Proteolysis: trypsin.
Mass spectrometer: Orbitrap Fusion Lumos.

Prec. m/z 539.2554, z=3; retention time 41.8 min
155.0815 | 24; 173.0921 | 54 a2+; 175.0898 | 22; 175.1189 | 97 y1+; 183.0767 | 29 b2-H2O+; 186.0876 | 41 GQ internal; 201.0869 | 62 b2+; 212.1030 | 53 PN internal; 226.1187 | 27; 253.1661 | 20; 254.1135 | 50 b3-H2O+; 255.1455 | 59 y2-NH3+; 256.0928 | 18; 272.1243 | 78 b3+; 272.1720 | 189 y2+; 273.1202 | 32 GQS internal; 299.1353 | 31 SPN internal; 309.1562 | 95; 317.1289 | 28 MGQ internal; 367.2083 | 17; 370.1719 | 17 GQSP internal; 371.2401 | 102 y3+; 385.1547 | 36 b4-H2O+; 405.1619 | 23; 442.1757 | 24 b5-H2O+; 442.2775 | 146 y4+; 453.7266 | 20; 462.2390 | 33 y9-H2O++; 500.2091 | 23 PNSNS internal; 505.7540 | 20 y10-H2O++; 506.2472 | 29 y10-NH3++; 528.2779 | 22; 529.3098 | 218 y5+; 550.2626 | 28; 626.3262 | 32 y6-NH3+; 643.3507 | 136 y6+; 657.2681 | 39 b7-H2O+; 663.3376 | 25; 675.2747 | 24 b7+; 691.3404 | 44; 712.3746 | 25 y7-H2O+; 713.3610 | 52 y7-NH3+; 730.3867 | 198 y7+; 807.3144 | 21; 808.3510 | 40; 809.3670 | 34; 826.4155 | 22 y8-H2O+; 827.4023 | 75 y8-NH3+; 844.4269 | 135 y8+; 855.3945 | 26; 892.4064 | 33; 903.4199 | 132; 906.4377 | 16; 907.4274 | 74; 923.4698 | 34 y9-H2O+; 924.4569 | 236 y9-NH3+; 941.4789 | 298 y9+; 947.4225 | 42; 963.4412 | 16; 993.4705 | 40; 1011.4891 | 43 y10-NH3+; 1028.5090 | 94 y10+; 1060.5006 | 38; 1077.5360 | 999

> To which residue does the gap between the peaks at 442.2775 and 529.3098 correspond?
A gap of 87.0323 fits serine (S), residue mass 87.0320.

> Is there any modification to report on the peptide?
No, nothing to report.

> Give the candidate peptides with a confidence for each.
EAAMGQSPNSNSAVPR, 99%